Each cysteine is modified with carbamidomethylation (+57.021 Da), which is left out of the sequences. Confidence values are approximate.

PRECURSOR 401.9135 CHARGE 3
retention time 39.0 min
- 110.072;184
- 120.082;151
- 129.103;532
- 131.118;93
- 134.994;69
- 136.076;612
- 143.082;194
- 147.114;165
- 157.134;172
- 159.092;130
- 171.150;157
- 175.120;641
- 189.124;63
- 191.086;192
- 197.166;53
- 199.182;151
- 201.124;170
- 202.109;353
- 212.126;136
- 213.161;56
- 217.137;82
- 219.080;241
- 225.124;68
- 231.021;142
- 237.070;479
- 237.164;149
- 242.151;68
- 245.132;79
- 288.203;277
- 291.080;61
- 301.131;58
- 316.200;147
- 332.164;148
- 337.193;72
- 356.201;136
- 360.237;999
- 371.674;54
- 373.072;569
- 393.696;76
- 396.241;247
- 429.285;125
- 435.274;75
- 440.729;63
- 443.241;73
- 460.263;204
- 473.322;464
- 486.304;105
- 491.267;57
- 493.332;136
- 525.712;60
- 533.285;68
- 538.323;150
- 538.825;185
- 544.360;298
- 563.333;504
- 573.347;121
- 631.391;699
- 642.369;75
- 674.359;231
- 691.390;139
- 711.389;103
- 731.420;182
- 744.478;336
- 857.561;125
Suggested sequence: KSMLLSAIGKR [very strong]
Monoisotopic mass: 1202.7169 Da
From protein: ATP-binding cassette sub-family F member 2 (ABCF2, Q9UG63)
Location: 124-134
Measured neutral mass: 1202.719 Da
Order not shown by the fragments: S2-M3, G9-K10
Explained peaks: [(175.120, "y1"), (360.237, "y3"), (473.322, "y4"), (237.164, "y4²⁺"), (544.360, "y5"), (631.391, "y6"), (316.200, "y6²⁺"), (744.478, "y7"), (857.561, "y8"), (429.285, "y8²⁺"), (538.323, "y10²⁺"), (460.263, "b4"), (573.347, "b5"), (731.420, "b7"), (642.369, "b6-H2O"), (396.241, "precursor-NH3³⁺"), (242.151, "internal-AIG"), (332.164, "internal-SML"), (538.825, "y10²⁺ iso1")]

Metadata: The material is from Homo sapiens. Fragmented by HCD.